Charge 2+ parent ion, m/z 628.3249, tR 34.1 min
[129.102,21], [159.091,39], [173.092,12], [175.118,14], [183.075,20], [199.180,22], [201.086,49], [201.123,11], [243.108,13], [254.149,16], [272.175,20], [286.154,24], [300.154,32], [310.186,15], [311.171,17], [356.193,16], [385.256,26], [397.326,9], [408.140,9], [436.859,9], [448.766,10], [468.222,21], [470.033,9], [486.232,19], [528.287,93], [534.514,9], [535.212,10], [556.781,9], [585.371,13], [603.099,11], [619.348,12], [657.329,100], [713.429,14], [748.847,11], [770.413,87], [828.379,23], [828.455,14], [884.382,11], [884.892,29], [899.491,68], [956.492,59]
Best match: EAVWIEPQQR
Conf.: confident
Mods: none
Precursor error: -0.3 ppm
Matched intensity: 55%
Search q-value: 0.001
Taxon: Mycolicibacterium smegmatis
Neutral mass: 1254.635 Da
Residues the ladder does not order: E1-A2, P7-Q9
Fragment ions:
mz,ion
159.091,Imm-W
173.092,a2
175.118,y1
183.075,b2-H2O
201.086,b2
286.154,internal VW
300.154,b3
468.222,b4-H2O
486.232,b4
528.287,y4
657.329,y5
770.413,y6
956.492,y7

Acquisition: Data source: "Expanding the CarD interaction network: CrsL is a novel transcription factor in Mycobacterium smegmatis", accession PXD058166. Species sampled: Mycolicibacterium smegmatis. Sample details: material: cells; genotype: CarD-FLAG; treatment: anhydrotetracycline induction; dose: 1 ng/mL anhydrotetracycline; time: exponential phase (6 h); medium: Middlebrook 7H9 with 0.2% glycerol and 0.05% Tween 80; extract: anti-FLAG immunoprecipitation eluate. Digestion of the proteins employed trypsin. Instrument = Orbitrap Fusion Lumos; fragmentation = HCD.